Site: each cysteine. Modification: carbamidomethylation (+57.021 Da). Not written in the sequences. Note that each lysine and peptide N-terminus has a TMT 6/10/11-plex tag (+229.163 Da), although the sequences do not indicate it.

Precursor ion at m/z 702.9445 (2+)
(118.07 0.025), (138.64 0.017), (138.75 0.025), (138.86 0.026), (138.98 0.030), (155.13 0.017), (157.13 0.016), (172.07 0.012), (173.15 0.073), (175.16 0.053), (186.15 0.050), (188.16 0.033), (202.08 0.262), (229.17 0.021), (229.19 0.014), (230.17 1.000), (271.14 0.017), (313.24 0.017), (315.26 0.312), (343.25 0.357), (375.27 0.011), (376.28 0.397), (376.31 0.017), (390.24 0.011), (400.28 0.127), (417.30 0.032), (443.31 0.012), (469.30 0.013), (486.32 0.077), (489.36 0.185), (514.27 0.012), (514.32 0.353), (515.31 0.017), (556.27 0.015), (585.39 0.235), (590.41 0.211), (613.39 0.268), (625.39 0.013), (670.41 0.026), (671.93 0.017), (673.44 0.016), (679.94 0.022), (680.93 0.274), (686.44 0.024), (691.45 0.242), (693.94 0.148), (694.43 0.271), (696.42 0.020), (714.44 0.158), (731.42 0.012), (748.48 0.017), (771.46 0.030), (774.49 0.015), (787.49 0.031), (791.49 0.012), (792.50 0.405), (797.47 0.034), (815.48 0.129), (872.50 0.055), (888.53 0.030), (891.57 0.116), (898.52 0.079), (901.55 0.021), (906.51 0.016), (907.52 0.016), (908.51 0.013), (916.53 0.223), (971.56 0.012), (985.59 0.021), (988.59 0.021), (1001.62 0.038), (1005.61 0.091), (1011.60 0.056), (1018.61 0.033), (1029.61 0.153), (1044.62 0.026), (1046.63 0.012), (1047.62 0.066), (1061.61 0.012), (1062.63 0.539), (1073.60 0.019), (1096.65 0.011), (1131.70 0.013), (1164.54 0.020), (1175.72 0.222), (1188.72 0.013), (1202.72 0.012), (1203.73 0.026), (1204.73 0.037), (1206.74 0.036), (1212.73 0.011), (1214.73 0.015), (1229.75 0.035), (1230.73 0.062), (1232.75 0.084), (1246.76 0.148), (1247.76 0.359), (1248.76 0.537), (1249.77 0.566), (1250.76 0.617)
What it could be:
  IGNVTTTLK, 99%
Mods: only the fixed ones
Formula: C57[13C]8H115N13[15N]2O18
Calculated mass: 1403.8754 Da
Explained intensity: 60%
Bonds covered: 8 of 8
Neutral mass: 1403.874 Da
Order taken from the database: none
Peak annotations: y1 at 376.28, y2 at 489.36, y3 at 590.41, y4 at 691.45, y5 at 792.50, y6 at 891.57, y7 at 1005.61, y8 at 1062.63, b1 at 343.25, b2 at 400.28, b3 at 514.32, b4 at 613.39, b5 at 714.44, b6 at 815.48, b7 at 916.53, b8 at 1029.61, y4-H2O at 673.44, y5-H2O at 774.49, y7-NH3 at 988.59, y8-H2O at 1044.62, b5-H2O at 696.42, b6-H2O at 797.47, b7-H2O at 898.52, b8-H2O at 1011.60, a1 at 315.26, a3 at 486.32, a4 at 585.39, a5 at 686.44, a6 at 787.49, a7 at 888.53, a8 at 1001.62, prec-H2O^2 at 693.94, prec-NH3^2 at 694.43, int. GN at 172.07, int. GNV at 271.14, tag ion at 230.17

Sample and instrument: The sample analysed here came from Chryseobacterium sp. P567. Experimental condition: strain: WX1; material: cells; time: 24 h; medium: doxycycline degradation medium. The digest was prepared with trypsin. Note that the data were acquired on Orbitrap Exploris 480 with HCD fragmentation.